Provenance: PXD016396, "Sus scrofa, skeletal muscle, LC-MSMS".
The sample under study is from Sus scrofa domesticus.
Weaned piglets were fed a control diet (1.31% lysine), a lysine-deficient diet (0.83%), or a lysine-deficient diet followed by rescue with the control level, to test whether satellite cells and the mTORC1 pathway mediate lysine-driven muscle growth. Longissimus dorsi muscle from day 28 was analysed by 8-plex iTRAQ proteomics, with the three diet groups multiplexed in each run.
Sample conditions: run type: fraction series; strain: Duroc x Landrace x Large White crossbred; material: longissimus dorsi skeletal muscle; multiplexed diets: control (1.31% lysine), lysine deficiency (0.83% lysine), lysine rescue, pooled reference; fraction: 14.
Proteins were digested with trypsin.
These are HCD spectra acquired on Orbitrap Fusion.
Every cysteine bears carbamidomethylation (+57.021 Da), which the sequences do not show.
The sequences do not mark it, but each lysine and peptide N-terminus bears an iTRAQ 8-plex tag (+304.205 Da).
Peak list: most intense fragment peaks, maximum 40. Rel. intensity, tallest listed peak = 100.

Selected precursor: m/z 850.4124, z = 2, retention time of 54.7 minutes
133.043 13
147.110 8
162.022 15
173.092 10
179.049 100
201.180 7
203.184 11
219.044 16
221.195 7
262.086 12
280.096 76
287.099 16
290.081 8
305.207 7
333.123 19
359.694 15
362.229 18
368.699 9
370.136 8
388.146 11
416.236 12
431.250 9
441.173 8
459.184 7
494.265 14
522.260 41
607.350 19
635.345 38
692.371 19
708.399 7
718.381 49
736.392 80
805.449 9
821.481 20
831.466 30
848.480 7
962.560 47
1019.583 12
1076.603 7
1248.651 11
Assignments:
179.049: y1
280.096: y2
362.229: b1
522.260: b2
635.345: b3
736.392: b4
962.560: b6
1019.583: b7
1076.603: b8
1248.651: b10
262.086: y2-H2O
333.123: y3-H2O
718.381: b4-H2O
831.466: b5-H2O
494.265: a2
607.350: a3
708.399: a4
173.092: internal-TA
287.099: internal-GGGD
133.043: Imm-C(cam)
Rank 1: GCITIIGGGDTATC
Confidence: near certain
Precursor mass error: -7.1 ppm
Bonds covered: 10 of 13
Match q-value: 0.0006
Observed mass: 1698.810 Da
Termini: one end was not made by the enzyme
Order taken from the database: G9-D10, T11-A12